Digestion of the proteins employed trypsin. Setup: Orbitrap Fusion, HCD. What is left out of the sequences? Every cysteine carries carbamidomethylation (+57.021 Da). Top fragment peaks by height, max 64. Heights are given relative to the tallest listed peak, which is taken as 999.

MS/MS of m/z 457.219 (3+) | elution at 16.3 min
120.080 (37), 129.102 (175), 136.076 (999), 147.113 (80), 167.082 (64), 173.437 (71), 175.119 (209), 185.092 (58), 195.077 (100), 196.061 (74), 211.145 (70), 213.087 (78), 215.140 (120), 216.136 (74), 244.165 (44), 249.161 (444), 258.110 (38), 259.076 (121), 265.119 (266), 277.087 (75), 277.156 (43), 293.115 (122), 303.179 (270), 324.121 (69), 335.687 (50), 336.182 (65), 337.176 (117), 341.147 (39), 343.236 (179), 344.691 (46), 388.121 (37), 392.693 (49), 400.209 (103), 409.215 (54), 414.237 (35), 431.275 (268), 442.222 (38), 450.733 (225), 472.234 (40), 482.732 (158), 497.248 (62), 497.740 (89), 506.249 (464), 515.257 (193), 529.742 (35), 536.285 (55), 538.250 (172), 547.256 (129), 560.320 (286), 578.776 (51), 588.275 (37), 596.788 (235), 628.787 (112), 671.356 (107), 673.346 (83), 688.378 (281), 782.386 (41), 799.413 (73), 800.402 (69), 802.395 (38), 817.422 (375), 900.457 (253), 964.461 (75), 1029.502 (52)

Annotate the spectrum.
175.119: y(1) | 303.179: y(2) | 431.275: y(3) | 560.320: y(4) | 688.378: y(5) | 344.691: y(5)^2+ | 817.422: y(6) | 409.215: y(6)^2+ | 964.461: y(7) | 482.732: y(7)^2+ | 547.256: y(8)^2+ | 628.787: y(9)^2+ | 277.156: b(2) | 671.356: y(5)-17 | 335.687: y(5)-18^2+ | 336.182: y(5)-17^2+ | 799.413: y(6)-18 | 800.402: y(6)-17 | 400.209: y(6)-18^2+ | 900.457: y(7)-64 | 450.733: y(7)-64^2+ | 1029.502: y(8)-64 | 515.257: y(8)-64^2+ | 538.250: y(8)-18^2+ | 596.788: y(9)-64^2+ | 249.161: a(2) | 258.110: int EQ | 259.076: int EM(ox)-18 | 265.119: int YE-28 | 277.087: int EM(ox) | 293.115: int YE | 136.076: Y immonium

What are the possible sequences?
LYEM(ox)EQEKQR
Confidence: 0.99
Next best: none